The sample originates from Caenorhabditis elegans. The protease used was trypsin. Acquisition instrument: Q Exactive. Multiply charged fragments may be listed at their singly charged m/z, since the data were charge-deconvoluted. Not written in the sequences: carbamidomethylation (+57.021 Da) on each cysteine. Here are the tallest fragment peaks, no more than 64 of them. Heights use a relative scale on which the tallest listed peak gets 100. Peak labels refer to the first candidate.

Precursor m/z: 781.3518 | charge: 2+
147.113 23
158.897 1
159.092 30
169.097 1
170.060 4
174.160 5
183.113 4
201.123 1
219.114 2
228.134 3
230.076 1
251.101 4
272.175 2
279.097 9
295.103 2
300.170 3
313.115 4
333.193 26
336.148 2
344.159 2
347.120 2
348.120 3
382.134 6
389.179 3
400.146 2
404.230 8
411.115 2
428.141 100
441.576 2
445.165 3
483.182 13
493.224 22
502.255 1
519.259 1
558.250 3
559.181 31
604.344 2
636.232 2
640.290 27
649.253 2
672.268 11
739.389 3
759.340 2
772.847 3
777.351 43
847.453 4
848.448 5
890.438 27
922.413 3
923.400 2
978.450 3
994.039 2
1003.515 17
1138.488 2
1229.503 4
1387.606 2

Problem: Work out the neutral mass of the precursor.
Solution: The neutral mass is 1560.689 Da, from (m/z − 1.00728) × 2.

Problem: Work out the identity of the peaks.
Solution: y(1) = 147.11; y(2) = 333.19; y(3) = 493.22; y(4) = 640.29; y(5) = 777.35; y(6) = 890.44; y(7) = 1003.52; y(7)(2+) = 502.26; b(3) = 313.12; b(4) = 428.14; b(5) = 559.18; b(6) = 672.27; b(8) = 922.41; b(10) = 1229.50; b(3)-18 = 295.10; b(4)-17 = 411.12; a(4) = 400.15; precursor-17(2+) = 772.85; internal ND = 230.08; internal CW = 347.12; internal HFC = 445.17; internal IHFC = 558.25; immonium W = 159.09

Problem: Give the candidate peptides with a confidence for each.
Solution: [-17.0265]-QSNDMLIHFCWK [very high, 99%]